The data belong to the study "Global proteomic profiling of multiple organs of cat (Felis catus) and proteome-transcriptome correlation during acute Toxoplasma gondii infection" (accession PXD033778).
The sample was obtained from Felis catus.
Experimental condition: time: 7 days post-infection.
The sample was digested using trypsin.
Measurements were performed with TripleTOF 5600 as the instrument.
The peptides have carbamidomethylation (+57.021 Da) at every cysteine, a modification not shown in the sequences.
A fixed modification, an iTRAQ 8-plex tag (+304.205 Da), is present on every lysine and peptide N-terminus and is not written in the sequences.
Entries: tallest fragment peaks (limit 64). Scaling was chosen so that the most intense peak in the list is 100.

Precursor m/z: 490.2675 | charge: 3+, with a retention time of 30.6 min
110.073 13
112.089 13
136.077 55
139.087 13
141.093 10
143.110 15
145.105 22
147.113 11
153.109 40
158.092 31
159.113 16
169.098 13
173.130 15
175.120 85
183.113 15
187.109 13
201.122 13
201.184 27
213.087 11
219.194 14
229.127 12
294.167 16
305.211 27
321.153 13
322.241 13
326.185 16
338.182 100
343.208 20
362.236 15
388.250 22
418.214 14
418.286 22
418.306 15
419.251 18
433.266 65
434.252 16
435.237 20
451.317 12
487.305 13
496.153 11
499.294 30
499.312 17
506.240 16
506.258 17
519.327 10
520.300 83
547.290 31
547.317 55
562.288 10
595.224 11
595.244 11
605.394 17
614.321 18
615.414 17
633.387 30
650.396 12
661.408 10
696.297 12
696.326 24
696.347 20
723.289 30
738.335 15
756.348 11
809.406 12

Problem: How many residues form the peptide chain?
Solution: It contains 10 residues.

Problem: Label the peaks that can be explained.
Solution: 175.12 [y1]; 338.18 [y2]; 696.33 [y6]; 809.41 [y7]; 433.27 [b1]; 547.32 [b2]; 158.09 [y1-NH3]; 321.15 [y2-NH3]; 519.33 [a2]; 136.08 [immonium Y]; 305.21 [whole tag]

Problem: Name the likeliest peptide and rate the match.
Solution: QNLLSVGDYR
Chance of being right: 90%

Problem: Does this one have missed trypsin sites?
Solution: No, none.

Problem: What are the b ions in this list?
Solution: b1 and b2.